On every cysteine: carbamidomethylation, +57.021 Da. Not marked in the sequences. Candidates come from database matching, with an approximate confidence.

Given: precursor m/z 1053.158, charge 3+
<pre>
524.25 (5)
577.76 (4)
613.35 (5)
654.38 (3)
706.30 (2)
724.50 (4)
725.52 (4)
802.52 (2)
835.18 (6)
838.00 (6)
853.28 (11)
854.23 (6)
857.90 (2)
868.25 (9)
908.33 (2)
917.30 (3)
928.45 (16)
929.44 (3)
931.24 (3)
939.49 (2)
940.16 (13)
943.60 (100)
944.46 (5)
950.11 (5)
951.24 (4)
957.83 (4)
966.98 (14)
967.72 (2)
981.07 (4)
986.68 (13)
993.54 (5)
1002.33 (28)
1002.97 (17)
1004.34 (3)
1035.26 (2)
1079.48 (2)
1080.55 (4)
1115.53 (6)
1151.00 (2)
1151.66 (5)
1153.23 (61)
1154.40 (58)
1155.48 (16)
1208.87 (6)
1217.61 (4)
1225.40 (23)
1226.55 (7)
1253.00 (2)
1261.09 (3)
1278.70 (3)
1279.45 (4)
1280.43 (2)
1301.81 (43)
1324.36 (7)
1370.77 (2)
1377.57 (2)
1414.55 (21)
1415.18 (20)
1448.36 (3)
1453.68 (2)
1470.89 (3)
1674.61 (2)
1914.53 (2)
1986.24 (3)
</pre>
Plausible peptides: {"EAEPEPAEPEAEPAKEEVAPEPAAAAEAEAK": 0.99}
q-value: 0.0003
Fragment annotation: 577.76 y12++, 613.35 y13++, 835.18 b8-H2O, 853.28 b8, 854.23 b8 M+1, 868.25 y26+++, 917.30 b17++, 928.45 y10, 929.44 y10 M+1, 940.16 y19++, 943.60 y28+++, 950.11 b9, 951.24 b9 M+1, 957.83 b18-H2O++, 966.98 b18++, 986.68 y29+++, 1002.33 b19++, 1115.53 b21++, 1153.23 y23++, 1217.61 y24++, 1225.40 y13, 1226.55 y13 M+1, 1279.45 b12, 1280.43 b12 M+1, 1301.81 y26++, 1324.36 y14, 1370.77 b27++, 1414.55 y28++, 1453.68 y15

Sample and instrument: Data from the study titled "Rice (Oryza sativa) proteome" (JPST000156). The sample originates from Oryza sativa. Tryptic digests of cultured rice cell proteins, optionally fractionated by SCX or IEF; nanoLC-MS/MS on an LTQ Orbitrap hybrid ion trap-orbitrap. Experimental condition: material: undifferentiated cultured cells; extract: tryptic digest; fraction: IEF fraction 1. Enzyme used for proteolysis: trypsin. Analysis was carried out on LTQ Orbitrap. Fragment tolerance: 0.5 m/z.